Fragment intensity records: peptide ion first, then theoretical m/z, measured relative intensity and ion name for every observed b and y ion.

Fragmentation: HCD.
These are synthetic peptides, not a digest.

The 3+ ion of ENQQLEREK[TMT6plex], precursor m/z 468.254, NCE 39
331.213|56 y3^2
376.276|40 y1
395.735|67 y4^2
452.277|100 y5^2
505.318|23 y2
516.306|81 y6^2
580.335|37 y7^2
637.357|16 y8^2

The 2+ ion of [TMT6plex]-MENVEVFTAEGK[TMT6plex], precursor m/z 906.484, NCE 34
361.211|49 b1
376.276|26 y1
433.297|100 y2
490.253|56 b2
562.340|37 y3
604.296|60 b3
633.377|38 y4
703.365|48 b4
726.383|1 y11^2
734.425|44 y5
832.407|88 b5
881.493|66 y6
931.476|63 b6
980.561|35 y7
1078.544|29 b7
1109.604|34 y8
1179.592|16 b8
1208.672|11 y9
1250.629|8 b9
1322.715|16 y10
1379.671|16 b10
1436.693|3 b11
1451.758|11 y11

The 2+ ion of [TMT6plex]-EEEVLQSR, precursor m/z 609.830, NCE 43
175.119|53 y1
262.151|15 y2
359.213|25 b1
390.210|10 y3
488.255|28 b2
503.294|10 y4
602.362|20 y5
617.298|100 b3
716.366|64 b4
731.405|13 y6
829.450|20 b5
860.447|14 y7
957.509|4 b6